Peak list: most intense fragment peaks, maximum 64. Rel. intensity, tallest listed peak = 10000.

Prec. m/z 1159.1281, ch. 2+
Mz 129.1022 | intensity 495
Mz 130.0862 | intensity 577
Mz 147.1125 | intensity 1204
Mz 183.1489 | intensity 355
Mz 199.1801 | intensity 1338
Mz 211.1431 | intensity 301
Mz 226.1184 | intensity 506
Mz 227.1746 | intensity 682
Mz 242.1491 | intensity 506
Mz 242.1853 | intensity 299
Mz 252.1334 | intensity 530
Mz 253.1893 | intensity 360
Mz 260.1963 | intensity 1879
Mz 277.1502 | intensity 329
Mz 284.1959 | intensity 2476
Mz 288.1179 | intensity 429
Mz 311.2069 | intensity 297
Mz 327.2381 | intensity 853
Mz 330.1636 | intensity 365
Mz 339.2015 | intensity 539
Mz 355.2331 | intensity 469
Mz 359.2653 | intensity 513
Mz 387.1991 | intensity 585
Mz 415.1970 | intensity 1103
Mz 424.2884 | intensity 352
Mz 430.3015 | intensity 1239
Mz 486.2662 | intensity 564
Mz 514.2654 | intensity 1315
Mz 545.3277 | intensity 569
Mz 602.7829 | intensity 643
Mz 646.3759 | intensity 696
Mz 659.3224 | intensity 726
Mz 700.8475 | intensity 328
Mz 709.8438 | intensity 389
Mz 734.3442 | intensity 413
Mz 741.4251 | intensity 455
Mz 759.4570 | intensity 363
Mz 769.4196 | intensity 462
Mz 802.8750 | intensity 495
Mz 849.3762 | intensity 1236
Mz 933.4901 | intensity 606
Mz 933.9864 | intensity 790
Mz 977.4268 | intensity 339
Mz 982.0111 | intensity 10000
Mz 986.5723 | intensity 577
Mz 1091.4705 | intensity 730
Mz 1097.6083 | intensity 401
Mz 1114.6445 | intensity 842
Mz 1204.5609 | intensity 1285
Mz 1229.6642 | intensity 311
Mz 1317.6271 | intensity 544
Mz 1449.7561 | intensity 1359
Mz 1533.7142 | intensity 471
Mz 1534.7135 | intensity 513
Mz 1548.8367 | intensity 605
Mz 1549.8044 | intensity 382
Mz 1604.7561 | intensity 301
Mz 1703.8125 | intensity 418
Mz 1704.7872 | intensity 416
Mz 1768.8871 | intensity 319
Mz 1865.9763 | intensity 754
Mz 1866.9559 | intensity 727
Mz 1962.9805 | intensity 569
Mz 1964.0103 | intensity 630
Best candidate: LIGAPPGYVGYDQGGLLTDAVLK - uncertain, 50%; alternatively LIGAPPGYVGYDQGGLLTDAVIK - uncertain, 50%
Neutral mass: 2316.242 Da
Fragment ions for the first candidate:
Mz 129.1022 | intensity 495 | ion y1-H2O
Mz 130.0862 | intensity 577 | ion y1-NH3
Mz 147.1125 | intensity 1204 | ion y1
Mz 183.1489 | intensity 355 | ion ?
Mz 199.1801 | intensity 1338 | ion a2
Mz 211.1431 | intensity 301 | ion ?
Mz 226.1184 | intensity 506 | ion internal GAP
Mz 227.1746 | intensity 682 | ion b2
Mz 242.1491 | intensity 506 | ion internal IGA
Mz 242.1853 | intensity 299 | ion y2-H2O
Mz 252.1334 | intensity 530 | ion internal PPG
Mz 253.1893 | intensity 360 | ion ?
Mz 260.1963 | intensity 1879 | ion y2
Mz 277.1502 | intensity 329 | ion ?
Mz 284.1959 | intensity 2476 | ion b3
Mz 288.1179 | intensity 429 | ion internal TDA
Mz 311.2069 | intensity 297 | ion ?
Mz 327.2381 | intensity 853 | ion a4
Mz 330.1636 | intensity 365 | ion internal LTD
Mz 339.2015 | intensity 539 | ion internal IGAP
Mz 355.2331 | intensity 469 | ion b4
Mz 359.2653 | intensity 513 | ion y3
Mz 387.1991 | intensity 585 | ion ?
Mz 415.1970 | intensity 1103 | ion internal PPGY
Mz 424.2884 | intensity 352 | ion ?
Mz 430.3015 | intensity 1239 | ion y4
Mz 486.2662 | intensity 564 | ion ?
Mz 514.2654 | intensity 1315 | ion internal PPGYV
Mz 545.3277 | intensity 569 | ion y5
Mz 602.7829 | intensity 643 | ion ?
Mz 646.3759 | intensity 696 | ion y6
Mz 659.3224 | intensity 726 | ion ?
Mz 700.8475 | intensity 328 | ion ?
Mz 709.8438 | intensity 389 | ion ?
Mz 734.3442 | intensity 413 | ion ?
Mz 741.4251 | intensity 455 | ion a8
Mz 759.4570 | intensity 363 | ion y7
Mz 769.4196 | intensity 462 | ion b8
Mz 802.8750 | intensity 495 | ion ?
Mz 849.3762 | intensity 1236 | ion ?
Mz 933.4901 | intensity 606 | ion y18++
Mz 933.9864 | intensity 790 | ion y18++ M+1
Mz 977.4268 | intensity 339 | ion ?
Mz 982.0111 | intensity 10000 | ion y19++
Mz 986.5723 | intensity 577 | ion ?
Mz 1091.4705 | intensity 730 | ion ?
Mz 1097.6083 | intensity 401 | ion y11-NH3
Mz 1114.6445 | intensity 842 | ion y11
Mz 1204.5609 | intensity 1285 | ion ?
Mz 1229.6642 | intensity 311 | ion y12
Mz 1317.6271 | intensity 544 | ion ?
Mz 1449.7561 | intensity 1359 | ion y14
Mz 1533.7142 | intensity 471 | ion ?
Mz 1534.7135 | intensity 513 | ion ?
Mz 1548.8367 | intensity 605 | ion y15
Mz 1549.8044 | intensity 382 | ion ?
Mz 1604.7561 | intensity 301 | ion ?
Mz 1703.8125 | intensity 418 | ion ?
Mz 1704.7872 | intensity 416 | ion ?
Mz 1768.8871 | intensity 319 | ion ?
Mz 1865.9763 | intensity 754 | ion y18
Mz 1866.9559 | intensity 727 | ion ?
Mz 1962.9805 | intensity 569 | ion ?
Mz 1964.0103 | intensity 630 | ion ?

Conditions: The peptides result from digestion with trypsin. Which instrument and fragmentation? Q Exactive and HCD.